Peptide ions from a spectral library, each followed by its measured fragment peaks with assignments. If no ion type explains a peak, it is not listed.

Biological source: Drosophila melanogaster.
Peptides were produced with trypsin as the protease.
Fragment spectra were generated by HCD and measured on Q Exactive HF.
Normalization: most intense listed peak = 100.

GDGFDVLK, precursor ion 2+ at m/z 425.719
{120.081, 100.0%} immonium F
{129.102, 46.5%} y1-H2O+
{130.086, 25.8%} y1-NH3+
{145.061, 15.8%} a2+
{147.113, 46.1%} y1+
{173.056, 19.2%} b2+
{260.197, 25.9%} y2+
{320.124, 22.8%} internal DGF
{359.265, 7.8%} y3+
{474.293, 19.5%} y4+
{678.383, 16.8%} y6+
Confidence in the match: very high, 99%

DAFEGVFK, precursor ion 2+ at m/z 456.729
{120.081, 100.0%} immonium F
{129.102, 22.5%} y1-H2O+
{130.087, 11.2%} y1-NH3+
{147.113, 18.5%} y1+
{159.077, 47.7%} a2+
{187.071, 14.1%} b2+
{249.123, 6.5%} internal FE-CO
{276.171, 3.9%} y2-H2O+
{277.118, 8.3%} internal FE
{286.140, 4.5%} internal EGV
{294.181, 28.9%} y2+
{334.140, 10.4%} b3+
{450.271, 14.6%} y4+
{561.306, 3.6%} y5-H2O+
{579.314, 14.0%} y5+
{726.384, 15.3%} y6+
Confidence in the match: very high, 99%

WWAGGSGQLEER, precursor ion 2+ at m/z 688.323
{101.071, 10.9%} immonium Q
{102.055, 11.2%} immonium E
{159.092, 45.1%} immonium W
{175.119, 28.7%} y1+
{304.162, 16.4%} y2+
{345.171, 28.3%} a2+
{373.167, 13.5%} b2+
{546.290, 7.1%} y4+
{731.368, 9.9%} y6+
{818.405, 9.0%} y7+
{875.427, 16.4%} y8+
{932.443, 40.7%} y9+
{1003.480, 100.0%} y10+
{1189.563, 12.6%} y11+
Confidence in the match: very high, 99%

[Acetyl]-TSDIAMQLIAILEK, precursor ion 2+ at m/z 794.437
{101.071, 10.4%} immonium Q
{129.102, 32.5%} y1-H2O+
{130.086, 10.8%} y1-NH3+
{144.065, 65.1%} b1+
{147.112, 42.1%} y1+
{185.128, 12.2%} internal IA
{203.065, 34.0%} internal SD
{258.144, 13.0%} y2-H2O+
{276.154, 10.4%} y2+
{316.150, 24.2%} internal SDI
{328.114, 69.4%} b3-H2O+
{331.143, 9.4%} internal AMQ
{346.123, 100.0%} b3+
{389.238, 57.7%} y3+
{411.297, 9.6%} internal LIAI
{431.214, 28.6%} a4+
{444.226, 10.9%} internal IAMQ
{459.208, 78.4%} b4+
{502.324, 12.7%} y4+
{530.246, 70.4%} b5+
{573.359, 43.0%} y5+
{686.437, 14.9%} y6+
{927.580, 15.0%} y8+
{1058.622, 15.5%} y9+
{1129.644, 30.0%} y10+
Confidence in the match: very high, 99%

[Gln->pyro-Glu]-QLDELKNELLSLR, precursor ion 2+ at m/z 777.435
{102.055, 16.2%} immonium E
{175.119, 31.6%} y1+
{197.128, 9.7%} a2+
{225.123, 13.0%} b2+
{242.186, 9.3%} internal LK
{245.077, 68.5%} internal DE
{288.203, 6.4%} y2+
{340.150, 38.6%} b3+
{357.176, 5.4%} internal NEL
{358.161, 5.7%} internal LDE
{375.235, 29.2%} y3+
{441.199, 10.4%} a4+
{451.182, 10.3%} b4-H2O+
{469.193, 35.7%} b4+
{486.795, 17.6%} y8++
{488.319, 19.2%} y4+
{543.338, 10.5%} y9++
{582.276, 6.2%} b5+
{598.853, 6.7%} y10-H2O++
{599.357, 6.9%} y10-H2O++ isotope
{601.403, 26.9%} y5+
{607.858, 5.9%} y10++
{730.446, 29.1%} y6+
{768.427, 5.3%} precursor-H2O++
{768.920, 18.6%} precursor-NH3++
{827.462, 8.3%} y7-NH3+
{844.488, 100.0%} y7+
{972.583, 62.3%} y8+
{1085.671, 15.5%} y9+
Confidence in the match: very high, 99%